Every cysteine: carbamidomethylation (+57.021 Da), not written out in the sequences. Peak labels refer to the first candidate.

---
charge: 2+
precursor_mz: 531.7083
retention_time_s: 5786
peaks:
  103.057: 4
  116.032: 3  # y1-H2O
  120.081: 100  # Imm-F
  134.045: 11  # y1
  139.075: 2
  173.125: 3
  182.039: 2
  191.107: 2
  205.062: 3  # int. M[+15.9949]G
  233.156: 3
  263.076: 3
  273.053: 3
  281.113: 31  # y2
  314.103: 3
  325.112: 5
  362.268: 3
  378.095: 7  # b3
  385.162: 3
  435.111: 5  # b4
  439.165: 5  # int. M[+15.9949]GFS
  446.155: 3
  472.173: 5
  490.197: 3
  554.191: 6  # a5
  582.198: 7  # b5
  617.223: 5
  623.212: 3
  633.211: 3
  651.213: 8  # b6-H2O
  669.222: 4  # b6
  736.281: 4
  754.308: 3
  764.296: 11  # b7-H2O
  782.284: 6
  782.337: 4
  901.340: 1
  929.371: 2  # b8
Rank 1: DDM[+15.9949]GFSLFD
Probability correct: 99%
Mods: oxidation on M3
Elemental formula: C46H63N9O18S
Explained intensity: 72%
Measured neutral mass: 1061.402 Da

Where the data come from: The study looks for phosphoproteins that act downstream of SnRK2 protein kinases in abscisic acid (ABA) signalling in the moss Physcomitrella patens. Phosphoproteomes of a SnRK2 quadruple knockout mutant were measured by label-free LC-MS/MS, presumably alongside wild type. The sample: organism: Physcomitrella patens. The peptides come from proteins digested with trypsin. Run on TripleTOF 5600.